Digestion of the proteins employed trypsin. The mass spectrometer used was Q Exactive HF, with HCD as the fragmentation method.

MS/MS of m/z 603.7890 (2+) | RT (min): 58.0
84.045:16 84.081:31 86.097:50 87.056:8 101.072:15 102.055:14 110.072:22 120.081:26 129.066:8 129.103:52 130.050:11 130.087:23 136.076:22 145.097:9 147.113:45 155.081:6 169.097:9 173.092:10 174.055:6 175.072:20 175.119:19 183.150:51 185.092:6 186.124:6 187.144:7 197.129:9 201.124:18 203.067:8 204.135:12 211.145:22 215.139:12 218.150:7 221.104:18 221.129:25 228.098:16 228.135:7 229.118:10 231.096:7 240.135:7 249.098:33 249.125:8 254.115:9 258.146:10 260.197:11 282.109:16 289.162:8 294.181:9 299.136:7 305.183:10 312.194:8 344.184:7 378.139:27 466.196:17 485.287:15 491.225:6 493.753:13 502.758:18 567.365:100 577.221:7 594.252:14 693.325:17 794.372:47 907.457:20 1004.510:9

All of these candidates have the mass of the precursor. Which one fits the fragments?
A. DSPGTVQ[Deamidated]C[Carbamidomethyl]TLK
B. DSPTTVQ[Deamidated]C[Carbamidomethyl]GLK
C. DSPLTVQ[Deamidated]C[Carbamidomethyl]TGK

Select C (DSPLTVQ[Deamidated]C[Carbamidomethyl]TGK). The counts of b and y ions that match are 6 for A, 6 for B and 10 for C.

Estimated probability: 0.85
Peak annotations: y1-H2O at 129.103, immonium L/I at 86.097, y7 at 794.372, y1 at 147.113, immonium K-NH3 at 84.081, y1-NH3 at 130.087, y8 at 907.457, a2 at 175.072, y9(2+) at 502.758, y6 at 693.325, b3-H2O at 282.109, y5 at 594.252, y9-H2O(2+) at 493.753, y2 at 204.135, y3 at 305.183, int PLT-H2O at 294.181, y9 at 1004.510, int PLT at 312.194, b2 at 203.067, y2-H2O at 186.124